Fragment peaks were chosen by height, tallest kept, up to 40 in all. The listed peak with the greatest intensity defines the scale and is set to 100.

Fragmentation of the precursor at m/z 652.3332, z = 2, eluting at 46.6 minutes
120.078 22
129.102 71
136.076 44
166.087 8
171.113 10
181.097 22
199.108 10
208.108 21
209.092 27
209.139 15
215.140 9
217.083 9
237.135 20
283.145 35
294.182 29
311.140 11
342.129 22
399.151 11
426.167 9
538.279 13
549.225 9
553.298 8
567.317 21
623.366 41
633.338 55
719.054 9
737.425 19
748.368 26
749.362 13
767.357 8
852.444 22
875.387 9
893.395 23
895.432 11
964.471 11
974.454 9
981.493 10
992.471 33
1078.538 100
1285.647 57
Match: QPPEDGISSVKF (very strong)
Molecular formula: C58H90N14O20 | Mass error: +4.8 ppm | Intensity explained: 42% | Bonds covered: 7 of 11 | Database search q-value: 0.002 | Protein match: Mitotic checkpoint protein BUB3 (BUB3, O43684) | Protein positions: 11-22 | Observed mass: 1302.652 Da
Fragment ions: 120.08 = F immonium; 166.09 = y1; 208.11 = b2-H2O; 209.09 = b2-NH3; 294.18 = y2; 342.13 = PED internal; 399.15 = PEDG internal; 549.23 = b5-H2O; 567.32 = y5; 737.43 = y7; 852.44 = y8; 893.40 = b9-H2O; 964.47 = y9-NH3; 981.49 = y9; 992.47 = b10-H2O; 1078.54 = y10

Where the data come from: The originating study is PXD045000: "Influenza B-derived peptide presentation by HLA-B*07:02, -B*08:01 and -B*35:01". Taxon: Homo sapiens. The sample: strain: C1R.B*35:01; material: B-lymphoblastoid cells; genotype: transfected with HLA-B*35:01; treatment: uninfected; extract: HLA class I peptides immunopurified with W6/32 antibody; fraction: pool 9. Prep note: protease digestion skipped. The instrument used was Q Exactive.